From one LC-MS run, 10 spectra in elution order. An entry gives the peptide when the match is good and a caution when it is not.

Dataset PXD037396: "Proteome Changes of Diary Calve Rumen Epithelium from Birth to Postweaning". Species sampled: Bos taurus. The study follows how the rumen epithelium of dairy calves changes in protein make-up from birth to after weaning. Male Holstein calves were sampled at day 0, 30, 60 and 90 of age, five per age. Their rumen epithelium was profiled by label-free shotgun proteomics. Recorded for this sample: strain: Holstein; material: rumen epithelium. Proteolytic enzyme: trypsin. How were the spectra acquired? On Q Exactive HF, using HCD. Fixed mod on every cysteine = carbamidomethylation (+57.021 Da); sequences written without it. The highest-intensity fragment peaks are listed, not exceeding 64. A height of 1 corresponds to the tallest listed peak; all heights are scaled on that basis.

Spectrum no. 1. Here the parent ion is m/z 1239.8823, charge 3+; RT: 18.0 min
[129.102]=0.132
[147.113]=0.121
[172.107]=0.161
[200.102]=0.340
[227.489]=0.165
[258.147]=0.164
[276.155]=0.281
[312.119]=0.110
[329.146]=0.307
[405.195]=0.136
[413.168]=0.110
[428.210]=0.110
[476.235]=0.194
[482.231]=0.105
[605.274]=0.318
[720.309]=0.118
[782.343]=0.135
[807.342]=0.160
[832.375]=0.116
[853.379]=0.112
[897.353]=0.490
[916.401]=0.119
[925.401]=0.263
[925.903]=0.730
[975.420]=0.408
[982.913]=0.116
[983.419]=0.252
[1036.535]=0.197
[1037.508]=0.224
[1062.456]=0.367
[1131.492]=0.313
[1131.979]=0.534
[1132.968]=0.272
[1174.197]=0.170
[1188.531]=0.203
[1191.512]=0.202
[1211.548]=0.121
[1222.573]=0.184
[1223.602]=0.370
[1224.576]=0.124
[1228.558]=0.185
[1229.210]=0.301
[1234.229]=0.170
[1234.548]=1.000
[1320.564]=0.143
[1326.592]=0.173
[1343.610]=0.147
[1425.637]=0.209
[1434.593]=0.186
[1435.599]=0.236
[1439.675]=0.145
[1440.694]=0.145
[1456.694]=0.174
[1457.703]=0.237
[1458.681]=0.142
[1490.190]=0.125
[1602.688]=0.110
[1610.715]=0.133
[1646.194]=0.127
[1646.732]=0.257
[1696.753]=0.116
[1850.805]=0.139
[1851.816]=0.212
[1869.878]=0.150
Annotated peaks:
y1 +K	147.113
y2 +E	276.155
y3 +E	405.195
y4 +A	476.235
y5 +E	605.274
y6 +D	720.309
y7 +S	807.342
y9 +PA	975.420
y10 +S	1062.456
y11 +E	1191.512
y12 +E	1320.564
y13 +N	1434.593
y15 2+ +TK	832.375
y17 2+ +GE	925.401
y18 2+ +N(+0.98)	982.913
y21 2+ +PAE	1131.492
b2 +QA	200.102
b3 +E	329.146
b4 +V	428.210
b11	1228.558
b12 +D	1343.610
b13 +L	1456.694
y1-H2O	129.102
y2-H2O	258.147
y15-NH3	1646.732
y17-H2O 2+	916.401
b3-NH3	312.119
b5-NH3	482.231
b8-NH3	853.379
b11-NH3	1211.548
b12-NH3	1326.592
b13-NH3	1439.675
b17-H2O	1850.805
b17-NH3	1851.816
a2	172.107
precursor-NH3 3+	1234.229
int PAEN(+0.98)	413.168
y18 2+ 13C	983.419
y13 13C	1435.599
b13 13C	1457.703
Peptide candidates:
  QAEVANQETKEDLPAEN(+0.98)GETKNEESPASDEAEEK	secure
Formula: C150H237N41O69; Protein match: Non-histone chromosomal protein HMG-14 (HMGN1, P02316); Neutral mass: 3716.625 Da

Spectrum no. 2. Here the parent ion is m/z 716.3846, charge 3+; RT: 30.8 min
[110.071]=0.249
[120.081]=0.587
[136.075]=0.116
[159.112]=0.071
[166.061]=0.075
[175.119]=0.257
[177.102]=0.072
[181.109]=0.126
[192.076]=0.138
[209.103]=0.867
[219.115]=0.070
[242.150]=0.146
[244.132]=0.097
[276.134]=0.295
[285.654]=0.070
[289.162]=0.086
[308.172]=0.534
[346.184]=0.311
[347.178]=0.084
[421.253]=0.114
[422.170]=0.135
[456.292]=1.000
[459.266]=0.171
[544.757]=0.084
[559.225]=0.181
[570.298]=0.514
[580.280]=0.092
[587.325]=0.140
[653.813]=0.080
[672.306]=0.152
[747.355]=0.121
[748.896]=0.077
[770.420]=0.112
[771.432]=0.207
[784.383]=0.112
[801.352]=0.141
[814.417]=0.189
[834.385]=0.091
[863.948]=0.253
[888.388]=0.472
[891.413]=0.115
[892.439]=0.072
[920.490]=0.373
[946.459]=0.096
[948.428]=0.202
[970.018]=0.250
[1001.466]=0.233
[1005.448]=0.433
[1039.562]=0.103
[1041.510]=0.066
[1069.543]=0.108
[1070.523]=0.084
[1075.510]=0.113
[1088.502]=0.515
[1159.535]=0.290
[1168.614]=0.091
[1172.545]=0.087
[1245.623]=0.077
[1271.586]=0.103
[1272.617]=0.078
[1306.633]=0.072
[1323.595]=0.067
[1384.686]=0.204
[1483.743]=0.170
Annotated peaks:
y1 +R	175.119
y4 +PAL	456.292
y7 +SID	771.432
y14 2+	748.896
y15 2+ +M	814.417
y16 2+ +V	863.948
y17 2+ +I	920.490
y18 2+ +V	970.018
b2 +AH	209.103
b3 +V	308.172
b4 +I	421.253
a2	181.109
immonium H	110.071
Peptide candidates:
  AHVIVMAATNRPN(+0.98)SIDPALR	uncertain
  AHVIVMAATN(+0.98)RPNSIDPALR	uncertain
The peaks do not settle the modification site.
Protein match: Transitional endoplasmic reticulum ATPase (VCP, Q3ZBT1); Neutral mass: 2146.132 Da

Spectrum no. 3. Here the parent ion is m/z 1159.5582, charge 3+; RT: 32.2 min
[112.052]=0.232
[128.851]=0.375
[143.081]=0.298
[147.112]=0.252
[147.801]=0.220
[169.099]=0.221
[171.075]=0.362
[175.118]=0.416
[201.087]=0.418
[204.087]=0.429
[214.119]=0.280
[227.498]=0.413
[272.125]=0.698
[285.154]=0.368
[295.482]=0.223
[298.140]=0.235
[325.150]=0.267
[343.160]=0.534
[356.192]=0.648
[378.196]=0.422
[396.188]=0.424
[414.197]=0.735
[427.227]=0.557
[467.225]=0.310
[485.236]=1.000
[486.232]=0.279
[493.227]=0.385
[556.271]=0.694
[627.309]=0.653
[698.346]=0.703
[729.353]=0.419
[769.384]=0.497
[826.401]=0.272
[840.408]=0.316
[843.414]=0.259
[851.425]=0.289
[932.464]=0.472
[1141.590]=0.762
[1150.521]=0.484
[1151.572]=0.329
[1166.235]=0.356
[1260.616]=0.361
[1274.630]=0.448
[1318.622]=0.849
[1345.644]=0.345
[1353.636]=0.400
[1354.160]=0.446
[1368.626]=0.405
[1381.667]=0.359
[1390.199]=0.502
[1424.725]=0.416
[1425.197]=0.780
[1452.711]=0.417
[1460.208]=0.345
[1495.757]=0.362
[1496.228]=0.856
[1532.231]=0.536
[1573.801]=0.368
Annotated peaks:
y1 +K	147.112
y4 +GSS	378.196
y5 +D	493.227
y7 +HV	729.353
y23 2+	1318.622
y24 2+ +A	1354.160
y26 2+ +AA	1425.197
y28 2+ +AA	1496.228
b2 +EA	201.087
b3 +A	272.125
b4 +A	343.160
b5 +A	414.197
b6 +A	485.236
b7 +A	556.271
b8 +A	627.309
b9 +A	698.346
b10 +A	769.384
b11 +A	840.408
y24-NH3 2+	1345.644
b4-H2O	325.150
b5-H2O	396.188
b6-H2O	467.225
int AA	143.081
int AAA	214.119
int AAAA	285.154
Peptide candidates:
  EAAAAAAAAAAAAQQQQQQQQQQQQLN(+0.98)HVDGSSK selected as M+1	outside chance
  EAAAAAAAAAAAAQQQQQQQQQQQQ(+0.98)LNHVDGSSK selected as M+1	outside chance
  EAAAAAAAAAAAAQQQQQQQQQQQ(+0.98)QLNHVDGSSK selected as M+1	outside chance
  EAAAAAAAAAAAAQQQQQQQQQQ(+0.98)QQLNHVDGSSK selected as M+1	outside chance
Neutral mass: 3475.653 Da (M+1 peak)

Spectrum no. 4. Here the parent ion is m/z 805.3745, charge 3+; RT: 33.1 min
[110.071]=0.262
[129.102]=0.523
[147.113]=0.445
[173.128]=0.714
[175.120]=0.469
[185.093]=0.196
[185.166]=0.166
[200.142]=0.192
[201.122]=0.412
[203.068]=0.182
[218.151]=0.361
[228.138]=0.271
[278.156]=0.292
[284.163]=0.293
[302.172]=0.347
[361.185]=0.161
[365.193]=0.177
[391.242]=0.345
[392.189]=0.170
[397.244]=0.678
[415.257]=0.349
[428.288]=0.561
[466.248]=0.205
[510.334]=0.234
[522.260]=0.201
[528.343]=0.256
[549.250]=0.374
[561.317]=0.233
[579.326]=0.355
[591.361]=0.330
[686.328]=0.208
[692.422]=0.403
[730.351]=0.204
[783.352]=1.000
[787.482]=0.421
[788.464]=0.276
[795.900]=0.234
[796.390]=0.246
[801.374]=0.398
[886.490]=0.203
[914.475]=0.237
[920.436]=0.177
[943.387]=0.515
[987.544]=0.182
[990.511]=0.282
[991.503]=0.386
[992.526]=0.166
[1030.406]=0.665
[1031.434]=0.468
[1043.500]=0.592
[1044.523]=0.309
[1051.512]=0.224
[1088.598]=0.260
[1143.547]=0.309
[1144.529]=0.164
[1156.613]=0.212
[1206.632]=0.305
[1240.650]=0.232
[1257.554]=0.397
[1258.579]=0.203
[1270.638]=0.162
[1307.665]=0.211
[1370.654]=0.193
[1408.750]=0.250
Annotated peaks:
y1 +R	175.120
y3 +GE	361.185
y5 +GM	549.250
y7 +PH	783.352
y7 2+	392.189
y8 +C	943.387
y9 +S	1030.406
y11 +NL	1257.554
y12 +L	1370.654
b2 +KA	200.142
b8	730.351
b9 +A	801.374
b10 +L	914.475
b11 +E	1043.500
b11 2+	522.260
b12 +L	1156.613
b13 +N	1270.638
immonium H	110.071
Peptide candidates:
  KAEASGADALELNLSCPHGMGER selected as M+1	secure
Formula: C98H161N31O36S2; Protein match: Dihydropyrimidine dehydrogenase [NADP(+)] (DPYD, Q28007); Neutral mass: 2413.102 Da (M+1 peak)

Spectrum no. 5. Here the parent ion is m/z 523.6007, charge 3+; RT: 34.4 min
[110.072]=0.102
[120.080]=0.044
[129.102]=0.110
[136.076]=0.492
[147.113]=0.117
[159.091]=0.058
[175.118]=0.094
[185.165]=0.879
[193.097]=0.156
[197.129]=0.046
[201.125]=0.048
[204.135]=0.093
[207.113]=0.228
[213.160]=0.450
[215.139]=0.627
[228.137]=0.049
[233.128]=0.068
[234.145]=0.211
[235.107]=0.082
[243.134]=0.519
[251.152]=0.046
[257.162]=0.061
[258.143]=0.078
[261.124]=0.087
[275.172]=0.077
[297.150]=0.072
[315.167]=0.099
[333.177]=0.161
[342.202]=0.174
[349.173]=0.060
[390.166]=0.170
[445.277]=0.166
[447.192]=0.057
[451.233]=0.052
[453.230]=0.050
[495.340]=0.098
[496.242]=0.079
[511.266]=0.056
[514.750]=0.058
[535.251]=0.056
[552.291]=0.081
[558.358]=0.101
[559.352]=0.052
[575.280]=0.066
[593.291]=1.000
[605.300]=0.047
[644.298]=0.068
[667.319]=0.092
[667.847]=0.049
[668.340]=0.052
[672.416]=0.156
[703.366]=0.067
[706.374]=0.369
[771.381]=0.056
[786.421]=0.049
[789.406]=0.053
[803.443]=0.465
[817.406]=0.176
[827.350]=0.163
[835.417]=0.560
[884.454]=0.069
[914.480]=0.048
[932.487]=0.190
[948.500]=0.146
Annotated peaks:
y1 +K	147.113
y2 +S	234.145
y3 +N(+0.98)	349.173
y4 +W	535.251
y6 +VH	771.381
y7 +L	884.454
y8 2+ +H	511.266
y11 2+ +AEL	667.847
y12 2+ +A	703.366
b2 +YA	235.107
y1-H2O	129.102
b6-H2O	667.319
a2	207.113
immonium H	110.072
immonium Y	136.076
immonium W	159.091
Peptide candidates:
  YAAELHLVHWN(+0.98)SK	probable
Formula: C73H105N19O20; Protein match: Carbonic anhydrase 3 (CA3, Q3SZX4); Neutral mass: 1567.780 Da

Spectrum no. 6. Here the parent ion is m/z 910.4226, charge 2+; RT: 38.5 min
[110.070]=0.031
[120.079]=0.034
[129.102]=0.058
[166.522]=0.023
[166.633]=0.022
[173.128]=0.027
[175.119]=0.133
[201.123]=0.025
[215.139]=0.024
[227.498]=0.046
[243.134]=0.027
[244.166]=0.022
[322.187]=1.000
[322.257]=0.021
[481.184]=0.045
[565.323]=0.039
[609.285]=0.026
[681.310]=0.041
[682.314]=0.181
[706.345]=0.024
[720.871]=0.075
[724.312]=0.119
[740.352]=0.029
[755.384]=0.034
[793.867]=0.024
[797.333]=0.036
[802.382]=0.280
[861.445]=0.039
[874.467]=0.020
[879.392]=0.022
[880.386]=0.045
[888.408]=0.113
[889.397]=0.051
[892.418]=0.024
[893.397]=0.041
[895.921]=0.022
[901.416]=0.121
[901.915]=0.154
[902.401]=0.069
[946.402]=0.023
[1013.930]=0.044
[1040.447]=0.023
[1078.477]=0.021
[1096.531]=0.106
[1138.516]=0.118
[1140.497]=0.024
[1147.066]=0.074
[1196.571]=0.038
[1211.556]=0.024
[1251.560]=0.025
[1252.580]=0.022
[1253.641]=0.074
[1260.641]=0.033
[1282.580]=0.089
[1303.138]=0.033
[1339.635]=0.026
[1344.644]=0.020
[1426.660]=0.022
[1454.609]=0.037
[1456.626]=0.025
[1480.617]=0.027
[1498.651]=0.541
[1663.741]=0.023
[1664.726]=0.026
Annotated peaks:
y1 +R	175.119
y2 +F	322.187
y6	682.314
y7 +D	797.333
y10 +IVS	1096.531
y11 +D	1211.556
y12 +K	1339.635
y14 2+ +LE(+21.98)	802.382
b4	481.184
b5 +K	609.285
b6 +D	724.312
b10	1138.516
b14	1498.651
y14-NH3 2+	793.867
precursor-H2O 2+	901.416
precursor-NH3 2+	901.915
immonium F	120.079
Peptide candidates:
  TDLEKDIVSDTSGDFR and a sodium ion in place of a proton (+21.982 Da), position not fixed by the fragments	probable
Protein match: Annexin A2 (ANXA2, P04272); Neutral mass: 1818.831 Da

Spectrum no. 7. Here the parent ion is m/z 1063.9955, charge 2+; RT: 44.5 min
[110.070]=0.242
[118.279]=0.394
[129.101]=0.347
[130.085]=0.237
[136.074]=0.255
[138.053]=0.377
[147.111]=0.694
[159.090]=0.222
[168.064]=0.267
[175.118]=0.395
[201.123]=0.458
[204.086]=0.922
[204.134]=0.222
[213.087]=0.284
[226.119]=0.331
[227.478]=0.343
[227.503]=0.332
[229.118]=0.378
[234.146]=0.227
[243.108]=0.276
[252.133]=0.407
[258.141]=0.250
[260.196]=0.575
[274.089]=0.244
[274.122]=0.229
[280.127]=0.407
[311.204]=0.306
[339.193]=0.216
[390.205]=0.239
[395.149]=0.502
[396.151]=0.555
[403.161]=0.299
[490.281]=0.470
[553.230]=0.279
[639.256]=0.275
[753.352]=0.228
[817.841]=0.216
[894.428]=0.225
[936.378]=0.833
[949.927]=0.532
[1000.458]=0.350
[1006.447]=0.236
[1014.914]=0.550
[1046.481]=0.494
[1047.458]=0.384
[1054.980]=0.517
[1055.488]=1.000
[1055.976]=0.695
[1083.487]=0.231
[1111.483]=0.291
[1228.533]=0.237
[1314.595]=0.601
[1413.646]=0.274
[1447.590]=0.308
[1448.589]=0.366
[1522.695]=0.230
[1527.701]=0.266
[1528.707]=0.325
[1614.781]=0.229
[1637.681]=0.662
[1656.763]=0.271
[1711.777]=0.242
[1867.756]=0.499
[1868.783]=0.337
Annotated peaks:
y1 +K	147.111
y2 +L	260.196
y4 +TE	490.281
y8	1000.458
y11 +SNL	1314.595
y13 +NV	1527.701
y14 +E	1656.763
y16 2+ +NQ	949.927
b2 +VE	229.118
b13	1522.695
b14 +D	1637.681
b16 +TE	1867.756
y1-H2O	129.101
y1-NH3	130.085
a2	201.123
precursor-H2O 2+	1054.980
precursor-NH3 2+	1055.488
int MIE(+21.98)	396.151
y13 13C	1528.707
Peptide candidates:
  VENQENVSNLMIEDTELK with a sodium ion in place of a proton (+21.982 Da) (unlocalised)	uncertain
Neutral mass: 2125.976 Da

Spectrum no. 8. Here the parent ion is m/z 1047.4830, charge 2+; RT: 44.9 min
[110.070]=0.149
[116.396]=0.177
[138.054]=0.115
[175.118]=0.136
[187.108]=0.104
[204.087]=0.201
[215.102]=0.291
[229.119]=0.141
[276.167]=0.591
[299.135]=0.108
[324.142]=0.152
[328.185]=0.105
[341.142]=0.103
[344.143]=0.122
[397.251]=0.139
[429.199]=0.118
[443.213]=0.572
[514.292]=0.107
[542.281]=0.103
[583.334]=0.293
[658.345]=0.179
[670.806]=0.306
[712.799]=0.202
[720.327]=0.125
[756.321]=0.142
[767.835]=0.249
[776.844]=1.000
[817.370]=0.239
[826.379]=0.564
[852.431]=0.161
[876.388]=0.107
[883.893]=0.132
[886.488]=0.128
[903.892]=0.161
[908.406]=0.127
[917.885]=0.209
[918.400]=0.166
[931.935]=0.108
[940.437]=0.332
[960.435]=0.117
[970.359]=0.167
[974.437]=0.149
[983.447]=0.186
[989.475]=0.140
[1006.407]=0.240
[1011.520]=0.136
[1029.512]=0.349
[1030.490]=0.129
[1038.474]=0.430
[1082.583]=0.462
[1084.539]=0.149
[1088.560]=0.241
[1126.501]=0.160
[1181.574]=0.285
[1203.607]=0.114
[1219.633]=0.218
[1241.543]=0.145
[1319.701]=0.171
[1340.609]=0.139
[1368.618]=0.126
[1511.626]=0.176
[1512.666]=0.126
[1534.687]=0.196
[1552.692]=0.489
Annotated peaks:
y3 +HLK	397.251
y4 +W	583.334
y7 +GPD	852.431
y9 +VH	1088.560
y10 +D(+37.95)	1241.543
y11 +V	1340.609
y11 2+	670.806
y13 +PD	1552.692
y13 2+	776.844
y14 2+ +V	826.379
y15 2+ +D	883.893
y16 2+ +I	940.437
b2 +VD	215.102
b3 +I	328.185
b4 +D	443.213
b5 +V	542.281
b9	1006.407
b14	1511.626
b14 2+	756.321
b16 2+ +WH	917.885
b17 2+ +L	974.437
y13-H2O	1534.687
y13-H2O 2+	767.835
y14-H2O 2+	817.370
y16-NH3 2+	931.935
a2	187.108
precursor-H2O 2+	1038.474
int DI	229.119
int DID	344.143
immonium H	110.070
Peptide candidates:
  VDIDVPDVDVHGPDWHLK, carrying a calcium ion in place of two protons (+37.947 Da) at an undetermined site	probable
Protein match: AHNAK nucleoprotein (AHNAK, A0A3Q1NE82); Neutral mass: 2092.951 Da

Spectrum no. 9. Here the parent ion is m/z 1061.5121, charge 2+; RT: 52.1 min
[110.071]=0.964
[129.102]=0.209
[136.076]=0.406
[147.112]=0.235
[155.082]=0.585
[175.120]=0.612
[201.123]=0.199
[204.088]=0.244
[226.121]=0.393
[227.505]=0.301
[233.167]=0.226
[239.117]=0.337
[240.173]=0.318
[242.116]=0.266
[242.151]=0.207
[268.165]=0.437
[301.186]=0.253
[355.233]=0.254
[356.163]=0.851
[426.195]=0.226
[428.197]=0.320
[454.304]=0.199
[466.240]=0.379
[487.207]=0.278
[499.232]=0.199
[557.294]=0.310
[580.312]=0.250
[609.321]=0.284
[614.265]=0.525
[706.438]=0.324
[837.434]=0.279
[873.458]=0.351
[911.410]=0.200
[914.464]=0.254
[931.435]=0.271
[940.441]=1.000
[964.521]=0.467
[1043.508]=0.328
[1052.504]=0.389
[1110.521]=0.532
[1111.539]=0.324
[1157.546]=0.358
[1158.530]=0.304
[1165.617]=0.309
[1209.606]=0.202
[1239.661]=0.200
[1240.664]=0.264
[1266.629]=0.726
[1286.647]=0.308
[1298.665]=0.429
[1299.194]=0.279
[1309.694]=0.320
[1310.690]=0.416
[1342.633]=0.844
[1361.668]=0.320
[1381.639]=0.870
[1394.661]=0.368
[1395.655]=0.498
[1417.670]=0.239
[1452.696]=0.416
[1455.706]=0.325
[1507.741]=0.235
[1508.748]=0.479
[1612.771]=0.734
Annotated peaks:
y1 +R	175.120
y8	964.521
y12	1394.661
y13 +L	1507.741
a2	233.167
precursor-NH3 2+	1052.504
immonium H	110.071
immonium Y	136.076
y12 13C	1395.655
y13 13C	1508.748
Peptide candidates:
  FLESHLDDAEPYLLTMAR selected as M+1	uncertain
  AGYAFRQAYEPCLERYK	outside chance
The fragments do not clearly separate these candidates.
Neutral mass: 2121.010 Da (M+1 peak)

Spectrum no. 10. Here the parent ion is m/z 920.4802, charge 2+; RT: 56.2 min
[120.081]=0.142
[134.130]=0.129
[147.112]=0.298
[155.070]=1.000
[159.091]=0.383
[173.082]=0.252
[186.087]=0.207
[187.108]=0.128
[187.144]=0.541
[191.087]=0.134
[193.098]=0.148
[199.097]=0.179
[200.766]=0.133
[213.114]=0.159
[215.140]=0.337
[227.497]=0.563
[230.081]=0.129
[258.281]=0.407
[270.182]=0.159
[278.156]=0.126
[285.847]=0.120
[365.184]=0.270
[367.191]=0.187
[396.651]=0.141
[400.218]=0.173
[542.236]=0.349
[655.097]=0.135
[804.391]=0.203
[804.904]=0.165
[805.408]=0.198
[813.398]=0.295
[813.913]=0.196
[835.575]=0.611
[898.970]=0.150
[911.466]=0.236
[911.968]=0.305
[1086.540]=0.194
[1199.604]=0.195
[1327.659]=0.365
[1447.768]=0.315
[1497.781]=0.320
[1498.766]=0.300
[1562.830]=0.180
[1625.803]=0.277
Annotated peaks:
y1 +K	147.112
y2 +M	278.156
y3 +S	365.184
y11	1327.659
y13 +GL	1497.781
y14 +Q	1625.803
y14 2+	813.398
b2 +TL	215.140
b4 +QG	400.218
b14	1562.830
y7-NH3	804.391
y14-NH3 2+	804.904
a2	187.144
precursor-H2O 2+	911.466
precursor-NH3 2+	911.968
y14-NH3 2+ 13C	805.408
Peptide candidates:
  TLQGLEIELQSQLSMK with a sodium ion in place of a proton (+21.982 Da) (unlocalised)	outside chance
  TIQGLEIELQSQLSMK + a sodium ion in place of a proton (+21.982 Da) (site open)	outside chance
The sequence fits with Ile and with Leu.
Neutral mass: 1838.946 Da